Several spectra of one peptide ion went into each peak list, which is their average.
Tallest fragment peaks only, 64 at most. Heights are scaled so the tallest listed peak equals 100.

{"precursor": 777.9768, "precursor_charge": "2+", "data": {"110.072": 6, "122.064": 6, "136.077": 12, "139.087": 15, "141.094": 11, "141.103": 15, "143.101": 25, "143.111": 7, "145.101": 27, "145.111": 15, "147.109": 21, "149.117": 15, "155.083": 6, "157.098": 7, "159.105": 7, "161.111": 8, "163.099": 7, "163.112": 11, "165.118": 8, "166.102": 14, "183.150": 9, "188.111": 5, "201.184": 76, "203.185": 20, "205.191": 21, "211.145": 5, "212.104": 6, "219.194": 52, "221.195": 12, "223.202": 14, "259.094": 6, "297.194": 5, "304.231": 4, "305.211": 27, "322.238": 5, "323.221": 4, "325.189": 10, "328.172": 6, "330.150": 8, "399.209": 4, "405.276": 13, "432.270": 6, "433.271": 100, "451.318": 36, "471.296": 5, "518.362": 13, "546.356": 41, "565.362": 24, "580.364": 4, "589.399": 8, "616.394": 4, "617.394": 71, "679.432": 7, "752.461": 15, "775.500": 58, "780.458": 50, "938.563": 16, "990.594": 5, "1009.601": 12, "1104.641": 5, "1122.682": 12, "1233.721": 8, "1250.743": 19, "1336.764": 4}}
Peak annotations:
  451.318 y1 +K(+304.21)
  565.362 y2 +N
  775.500 y4 +PI
  938.563 y5 +Y
  1009.601 y6 +A
  1122.682 y7 +L
  433.271 b1 +(+304.21)-Q
  546.356 b2 +L
  617.394 b3 +A
  780.458 b4 +Y
  990.594 b6 +PI
  1104.641 b7 +N
  405.276 a1
  518.362 a2
  589.399 a3
  752.461 a4
  183.150 int PI-28
  211.145 int PI
  325.189 int PIN
  136.077 imm(Y)
  305.211 whole tag
Hits:
- (+304.21)-QLAYPINK(+304.21) 0.99
Chemical formula: C58[13C]14H119N17[15N]2O18
Calculated monoisotopic mass: 1553.9391 Da
Share of listed intensity explained: 50%
Source protein: Small ribosomal subunit protein bS6 (rpsF, P02358)
Protein positions: 46-53
Protein's organism: Escherichia coli

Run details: Sample: Escherichia coli. Fragmented by HCD.